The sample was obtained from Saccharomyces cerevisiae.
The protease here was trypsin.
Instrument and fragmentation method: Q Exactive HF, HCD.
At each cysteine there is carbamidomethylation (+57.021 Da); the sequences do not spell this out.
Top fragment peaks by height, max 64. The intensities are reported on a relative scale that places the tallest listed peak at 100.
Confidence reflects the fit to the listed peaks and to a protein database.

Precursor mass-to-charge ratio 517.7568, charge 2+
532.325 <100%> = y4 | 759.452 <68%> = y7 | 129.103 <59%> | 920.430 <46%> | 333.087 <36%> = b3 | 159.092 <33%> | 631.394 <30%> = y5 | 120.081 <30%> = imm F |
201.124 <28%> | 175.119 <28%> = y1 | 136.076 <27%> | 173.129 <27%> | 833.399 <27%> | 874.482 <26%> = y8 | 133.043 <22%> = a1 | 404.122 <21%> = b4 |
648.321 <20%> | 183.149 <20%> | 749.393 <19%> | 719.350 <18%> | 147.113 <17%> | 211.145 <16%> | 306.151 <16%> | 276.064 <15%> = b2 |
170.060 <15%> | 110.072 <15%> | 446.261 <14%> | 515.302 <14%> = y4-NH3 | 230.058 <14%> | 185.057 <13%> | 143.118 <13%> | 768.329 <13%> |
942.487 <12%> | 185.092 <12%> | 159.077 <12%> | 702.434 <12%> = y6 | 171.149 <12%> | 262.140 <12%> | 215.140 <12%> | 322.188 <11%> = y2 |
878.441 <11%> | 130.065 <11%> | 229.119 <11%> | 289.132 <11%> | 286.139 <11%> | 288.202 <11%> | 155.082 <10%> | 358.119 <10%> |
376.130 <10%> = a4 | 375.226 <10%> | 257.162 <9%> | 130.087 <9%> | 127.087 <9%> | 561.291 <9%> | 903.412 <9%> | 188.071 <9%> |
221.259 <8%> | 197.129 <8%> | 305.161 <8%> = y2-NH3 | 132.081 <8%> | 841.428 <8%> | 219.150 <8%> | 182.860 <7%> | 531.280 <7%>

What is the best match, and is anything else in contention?
CDGAVPIFR 0.99

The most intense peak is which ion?
The ion observed at m/z 532.325 is y4. It represents the last 4 residues (PIFR), charge 1+.